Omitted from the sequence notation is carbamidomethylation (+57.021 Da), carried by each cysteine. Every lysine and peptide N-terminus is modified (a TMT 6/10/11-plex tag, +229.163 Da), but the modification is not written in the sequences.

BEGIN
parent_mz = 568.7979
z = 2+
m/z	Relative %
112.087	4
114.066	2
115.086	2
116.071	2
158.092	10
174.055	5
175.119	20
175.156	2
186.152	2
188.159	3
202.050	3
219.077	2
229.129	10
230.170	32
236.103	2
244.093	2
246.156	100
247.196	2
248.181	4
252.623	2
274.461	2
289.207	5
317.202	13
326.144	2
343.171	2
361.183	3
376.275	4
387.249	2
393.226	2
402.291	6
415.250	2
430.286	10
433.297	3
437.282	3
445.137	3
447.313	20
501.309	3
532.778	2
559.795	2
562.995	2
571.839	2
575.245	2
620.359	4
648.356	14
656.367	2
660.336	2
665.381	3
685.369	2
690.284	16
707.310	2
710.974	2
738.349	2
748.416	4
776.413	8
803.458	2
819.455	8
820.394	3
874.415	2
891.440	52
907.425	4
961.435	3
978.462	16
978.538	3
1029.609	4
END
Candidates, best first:
#1 SLW[Dioxidation]QDAR [probable, 90%]
Chemical formula: C46[13C]4H78N13[15N]O16 | Theoretical neutral mass: 1135.5825 Da | Share of listed intensity explained: 71% | Backbone bonds with an ion: 6 of 6 | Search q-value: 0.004
Peaks accounted for: 246.156 y2, 891.440 b5, 230.170 intact tag, 175.119 y1, 690.284 y5-NH3, 648.356 b3, 317.202 b1, 158.092 y1-NH3, 430.286 b2, 229.129 y2-NH3, 776.413 b4, 402.291 a2, 289.207 a1, 620.359 a3, 112.087 Imm-R-NH3, 748.416 a4, 361.183 y3, 820.394 y6, 707.310 y5, 244.093 int QD, 559.795 parent-H2O(2+), 874.415 b5-NH3, 575.245 int LW[Dioxidation]QD, 343.171 y3-H2O

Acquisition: The proteins underwent trypsin digestion. Recorded on Orbitrap Fusion Lumos.